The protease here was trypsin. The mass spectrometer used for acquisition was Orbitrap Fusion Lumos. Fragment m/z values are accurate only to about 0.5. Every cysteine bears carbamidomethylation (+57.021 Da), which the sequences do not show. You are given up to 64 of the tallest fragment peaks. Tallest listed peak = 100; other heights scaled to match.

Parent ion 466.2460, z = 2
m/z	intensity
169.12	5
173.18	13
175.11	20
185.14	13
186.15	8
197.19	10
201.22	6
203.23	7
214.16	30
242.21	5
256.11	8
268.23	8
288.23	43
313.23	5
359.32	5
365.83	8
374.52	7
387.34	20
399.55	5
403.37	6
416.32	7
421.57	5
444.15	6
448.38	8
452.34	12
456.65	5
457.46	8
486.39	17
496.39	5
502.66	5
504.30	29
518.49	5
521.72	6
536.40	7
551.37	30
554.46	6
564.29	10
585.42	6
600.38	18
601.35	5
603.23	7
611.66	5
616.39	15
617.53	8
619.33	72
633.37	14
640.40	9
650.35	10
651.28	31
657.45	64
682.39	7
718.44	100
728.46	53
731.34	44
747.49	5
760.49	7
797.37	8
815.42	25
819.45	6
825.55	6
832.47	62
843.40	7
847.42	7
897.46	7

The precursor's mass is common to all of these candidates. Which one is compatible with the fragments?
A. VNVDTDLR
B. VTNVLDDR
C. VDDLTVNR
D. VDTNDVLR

Candidate A. Matching the b and y ions to the spectrum gives 11 for A, 8 for B, 4 for C and 8 for D.

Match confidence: 0.99
Fragment assignments: 175.11 y1 +R | 288.23 y2 +L | 403.37 y3 +D | 504.30 y4 +T | 619.33 y5 +D | 718.44 y6 +V | 832.47 y7 +N | 214.16 b2 +VN | 313.23 b3 +V | 815.42 y7-NH3 | 197.19 b2-NH3 | 457.46 parent-H2O++